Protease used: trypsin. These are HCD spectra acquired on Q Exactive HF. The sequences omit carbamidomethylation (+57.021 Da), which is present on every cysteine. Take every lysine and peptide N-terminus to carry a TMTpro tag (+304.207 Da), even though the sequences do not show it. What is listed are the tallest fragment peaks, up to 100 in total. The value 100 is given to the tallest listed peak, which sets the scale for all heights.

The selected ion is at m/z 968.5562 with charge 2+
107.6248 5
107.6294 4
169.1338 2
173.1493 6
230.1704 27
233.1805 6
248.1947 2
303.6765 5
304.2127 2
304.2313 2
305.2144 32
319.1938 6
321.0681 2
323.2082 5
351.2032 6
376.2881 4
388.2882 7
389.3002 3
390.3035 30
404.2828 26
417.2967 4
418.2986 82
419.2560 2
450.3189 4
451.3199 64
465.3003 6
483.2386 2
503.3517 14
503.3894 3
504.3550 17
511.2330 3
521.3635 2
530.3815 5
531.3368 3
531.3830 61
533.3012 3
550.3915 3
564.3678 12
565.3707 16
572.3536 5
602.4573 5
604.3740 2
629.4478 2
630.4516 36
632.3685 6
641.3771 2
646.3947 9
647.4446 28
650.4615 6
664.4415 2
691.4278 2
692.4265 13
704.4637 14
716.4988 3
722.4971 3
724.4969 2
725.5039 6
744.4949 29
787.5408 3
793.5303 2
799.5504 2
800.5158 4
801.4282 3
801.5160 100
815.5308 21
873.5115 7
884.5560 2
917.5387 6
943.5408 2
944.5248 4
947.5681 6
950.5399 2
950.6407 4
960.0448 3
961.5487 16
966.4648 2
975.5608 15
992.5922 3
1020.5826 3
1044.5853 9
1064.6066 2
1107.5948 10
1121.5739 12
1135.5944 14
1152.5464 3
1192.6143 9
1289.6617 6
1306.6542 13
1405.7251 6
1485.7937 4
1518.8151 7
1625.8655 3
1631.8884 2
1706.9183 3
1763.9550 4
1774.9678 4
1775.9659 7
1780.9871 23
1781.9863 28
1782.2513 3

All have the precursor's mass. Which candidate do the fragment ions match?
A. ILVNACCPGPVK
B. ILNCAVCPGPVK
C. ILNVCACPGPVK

A, which is ILVNACCPGPVK. Matched b and y ions: 20 for A, 14 for B and 16 for C.

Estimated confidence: 99%
Assignments:
801.52,y5+
418.30,b1+
451.32,y1+
531.38,b2+
630.45,b3+
305.21,whole tag
390.30,a1+
744.49,b4+
647.44,y3+
815.53,b5+
961.55,y6+
975.56,b6+
704.46,y4+
1135.59,b7+
1306.65,y9+
1121.57,y7+
1107.59,a7+
1192.61,y8+
1518.82,y11+
1405.73,y10+
1289.66,b9+
947.57,a6+
351.20,internal PGPV
602.46,a3+
1485.79,b11+
944.52,y6-NH3+
960.04,precursor-NH3++
503.39,a2+
787.54,a5+
716.50,a4+
550.39,y2+
321.07,internal CC